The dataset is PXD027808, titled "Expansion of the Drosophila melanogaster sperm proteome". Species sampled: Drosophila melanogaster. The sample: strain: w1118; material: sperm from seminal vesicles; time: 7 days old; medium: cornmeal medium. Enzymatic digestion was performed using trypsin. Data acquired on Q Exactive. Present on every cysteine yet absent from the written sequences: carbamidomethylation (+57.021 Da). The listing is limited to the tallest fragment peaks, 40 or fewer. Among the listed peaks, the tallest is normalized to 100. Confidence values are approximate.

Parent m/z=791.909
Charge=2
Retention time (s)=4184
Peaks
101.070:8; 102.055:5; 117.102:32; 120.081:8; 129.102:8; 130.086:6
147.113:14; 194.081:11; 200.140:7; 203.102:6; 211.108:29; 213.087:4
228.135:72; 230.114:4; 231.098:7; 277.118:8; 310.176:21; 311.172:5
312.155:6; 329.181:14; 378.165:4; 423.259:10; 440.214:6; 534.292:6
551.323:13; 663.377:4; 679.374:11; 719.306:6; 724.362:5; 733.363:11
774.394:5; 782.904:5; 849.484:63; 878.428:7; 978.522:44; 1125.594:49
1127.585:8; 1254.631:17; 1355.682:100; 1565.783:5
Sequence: VQTEFEGLQQLYK
Confidence: 0.99
Could also be: none in contention
Intensity explained: 87% | Bonds covered: 10 of 12 | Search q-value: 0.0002 | From protein: Dynein-1, subspecies f (Dhc98D, Q9VAV5) | Neutral mass: 1581.803 Da | Order not shown by the fragments: V1-Q2, G7-L8
What each peak is: 147.113: y1; 310.176: y2; 423.259: y3; 551.323: y4; 679.374: y5; 849.484: y7; 978.522: y8; 1125.594: y9; 1254.631: y10; 1355.682: y11; 228.135: b2; 329.181: b3; 129.102: y1-H2O; 130.086: y1-NH3; 534.292: y4-NH3; 733.363: y12-H2O++; 211.108: b2-NH3; 311.172: b3-H2O; 312.155: b3-NH3; 440.214: b4-H2O; 200.140: a2; 782.904: parent-H2O++; 203.102: int TE-CO; 213.087: int TE-H2O; 230.114: int QT; 231.098: int TE; 277.118: int EF; 378.165: int TEF; 101.070: immonium Q; 102.055: immonium E; 120.081: immonium F